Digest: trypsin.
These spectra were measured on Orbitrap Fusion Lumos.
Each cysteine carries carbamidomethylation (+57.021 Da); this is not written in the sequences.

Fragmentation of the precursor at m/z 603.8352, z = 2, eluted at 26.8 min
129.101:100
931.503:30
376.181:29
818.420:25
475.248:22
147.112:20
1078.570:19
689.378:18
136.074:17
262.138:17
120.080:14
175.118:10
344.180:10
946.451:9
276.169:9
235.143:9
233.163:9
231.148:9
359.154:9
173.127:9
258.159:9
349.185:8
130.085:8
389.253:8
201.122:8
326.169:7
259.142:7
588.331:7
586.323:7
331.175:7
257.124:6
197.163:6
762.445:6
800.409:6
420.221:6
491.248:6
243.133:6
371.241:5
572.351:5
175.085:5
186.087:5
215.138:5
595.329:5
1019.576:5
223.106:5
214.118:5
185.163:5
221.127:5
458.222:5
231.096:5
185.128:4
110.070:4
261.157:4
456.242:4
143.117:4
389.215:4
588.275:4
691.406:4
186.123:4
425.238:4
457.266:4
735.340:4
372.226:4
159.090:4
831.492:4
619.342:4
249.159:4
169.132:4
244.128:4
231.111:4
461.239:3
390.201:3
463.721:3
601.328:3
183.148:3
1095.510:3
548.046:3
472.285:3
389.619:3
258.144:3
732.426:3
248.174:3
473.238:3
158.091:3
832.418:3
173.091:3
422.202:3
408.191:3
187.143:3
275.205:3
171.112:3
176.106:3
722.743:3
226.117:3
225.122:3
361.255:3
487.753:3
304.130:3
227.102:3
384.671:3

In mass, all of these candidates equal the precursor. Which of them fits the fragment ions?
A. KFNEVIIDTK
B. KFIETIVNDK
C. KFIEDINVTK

KFIETIVNDK, labeled B. Matching b and y ions: 4 for A, 14 for B and 7 for C.

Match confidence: 99%
Interpreted peaks: [(147.112, "y1+"), (262.138, "y2+"), (376.181, "y3+"), (475.248, "y4+"), (588.331, "y5+"), (689.378, "y6+"), (818.420, "y7+"), (931.503, "y8+"), (1078.570, "y9+"), (276.169, "b2+"), (389.253, "b3+"), (619.342, "b5+"), (732.426, "b6+"), (831.492, "b7+"), (129.101, "y1-H2O+"), (130.085, "y1-NH3+"), (244.128, "y2-H2O+"), (359.154, "y3-NH3+"), (458.222, "y4-NH3+"), (800.409, "y7-H2O+"), (258.159, "b2-H2O+"), (259.142, "b2-NH3+"), (371.241, "b3-H2O+"), (372.226, "b3-NH3+"), (601.328, "b5-H2O+"), (248.174, "a2+"), (361.255, "a3+"), (595.329, "parent-NH3++"), (186.123, "int(VN-CO)"), (187.143, "int(TI-CO)"), (214.118, "int(VN)"), (215.138, "int(TI)"), (225.122, "int(IE-H2O)"), (231.096, "int(ET)"), (233.163, "int(FI-CO)"), (243.133, "int(IE)"), (261.157, "int(FI)"), (326.169, "int(IET-H2O)"), (344.180, "int(IET)"), (390.201, "int(FIE)"), (457.266, "int(IETI)"), (491.248, "int(FIET)"), (120.080, "immonium F")]